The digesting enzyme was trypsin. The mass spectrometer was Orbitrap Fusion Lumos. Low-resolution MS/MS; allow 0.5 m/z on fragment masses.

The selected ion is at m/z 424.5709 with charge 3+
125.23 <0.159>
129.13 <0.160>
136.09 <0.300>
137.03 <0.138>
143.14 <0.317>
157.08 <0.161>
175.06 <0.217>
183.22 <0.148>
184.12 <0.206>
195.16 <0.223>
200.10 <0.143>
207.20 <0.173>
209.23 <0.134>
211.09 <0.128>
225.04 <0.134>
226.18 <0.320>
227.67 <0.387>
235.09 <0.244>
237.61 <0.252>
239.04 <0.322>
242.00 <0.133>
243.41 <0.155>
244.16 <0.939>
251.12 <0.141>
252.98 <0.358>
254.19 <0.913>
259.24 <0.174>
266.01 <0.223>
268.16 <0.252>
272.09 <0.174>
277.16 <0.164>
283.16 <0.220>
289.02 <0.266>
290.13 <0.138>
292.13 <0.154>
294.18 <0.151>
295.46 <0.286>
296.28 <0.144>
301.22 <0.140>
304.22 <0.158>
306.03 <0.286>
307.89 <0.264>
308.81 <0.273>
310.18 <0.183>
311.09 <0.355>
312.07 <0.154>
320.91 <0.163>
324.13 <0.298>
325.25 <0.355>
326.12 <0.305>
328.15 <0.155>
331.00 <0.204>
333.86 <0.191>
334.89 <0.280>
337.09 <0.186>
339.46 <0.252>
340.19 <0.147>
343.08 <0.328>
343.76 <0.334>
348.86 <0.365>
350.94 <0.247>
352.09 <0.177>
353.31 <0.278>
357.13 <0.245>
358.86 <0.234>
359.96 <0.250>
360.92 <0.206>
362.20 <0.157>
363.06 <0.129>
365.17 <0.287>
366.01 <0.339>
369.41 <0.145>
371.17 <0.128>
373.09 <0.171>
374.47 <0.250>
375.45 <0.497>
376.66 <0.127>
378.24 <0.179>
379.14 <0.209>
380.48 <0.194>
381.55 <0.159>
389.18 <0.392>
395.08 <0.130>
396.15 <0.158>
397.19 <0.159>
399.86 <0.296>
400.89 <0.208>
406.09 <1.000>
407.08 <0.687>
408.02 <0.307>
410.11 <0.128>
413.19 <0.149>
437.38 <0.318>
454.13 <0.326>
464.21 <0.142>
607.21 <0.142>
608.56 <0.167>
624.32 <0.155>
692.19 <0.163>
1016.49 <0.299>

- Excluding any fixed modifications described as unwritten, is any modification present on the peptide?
  Yes. To report: phosphorylation on S3.

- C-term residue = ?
  Residue: lysine (K).

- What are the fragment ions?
  129.13 is a1 or y1-H2O, 211.09 is b3(2+), 226.18 is a2 or y2-H2O, 227.67 is y4(2+), 244.16 is y2, 254.19 is b2, 268.16 is b4(2+), 353.31 is b6(2+), 357.13 is y3, 369.41 is y7(2+), 454.13 is y4, 624.32 is y6

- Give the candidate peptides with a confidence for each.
  RPS[Phospho]NIGLPLPK (98%)

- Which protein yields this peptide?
  MAP kinase kinase kinase SSK2 (SSK2, P53599), residues 116 to 126.

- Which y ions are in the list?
  y2, y3, y4, y6 and y7.